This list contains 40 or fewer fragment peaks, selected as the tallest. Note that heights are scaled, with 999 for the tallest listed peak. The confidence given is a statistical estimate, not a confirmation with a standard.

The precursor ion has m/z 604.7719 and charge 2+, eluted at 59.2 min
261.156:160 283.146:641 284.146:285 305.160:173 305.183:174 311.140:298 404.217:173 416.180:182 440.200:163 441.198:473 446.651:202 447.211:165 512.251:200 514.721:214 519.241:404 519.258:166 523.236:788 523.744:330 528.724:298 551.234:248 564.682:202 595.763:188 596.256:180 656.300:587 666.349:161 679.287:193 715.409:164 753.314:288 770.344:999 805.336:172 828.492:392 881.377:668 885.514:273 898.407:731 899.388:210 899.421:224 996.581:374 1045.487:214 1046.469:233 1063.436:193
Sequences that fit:
- YFQNHDAADK, 99%
Modified residues: none; Chemical formula: C53H73N15O18; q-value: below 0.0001; Species: Homo sapiens; Order not fixed by the main ion series: A7-K10
Assigned peaks:
- 283.146: a2
- 311.140: b2
- 404.217: y4
- 441.198: y8-NH3++
- 514.721: y9-NH3++
- 519.241: y5
- 523.236: y9++
- 595.763: parent-H2O++
- 596.256: parent-NH3++
- 656.300: y6
- 753.314: y7-NH3
- 770.344: y7
- 805.336: b6
- 881.377: y8-NH3
- 898.407: y8
- 1045.487: y9

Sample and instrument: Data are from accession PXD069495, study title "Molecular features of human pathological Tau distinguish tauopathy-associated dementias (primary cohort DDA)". Derived from Homo sapiens. Conditions of this sample: material: cerebral cortex; clinical group: chronic traumatic encephalopathy; extract: sarkosyl-insoluble fraction. Protease for the digest: trypsin. Recorded on timsTOF Pro.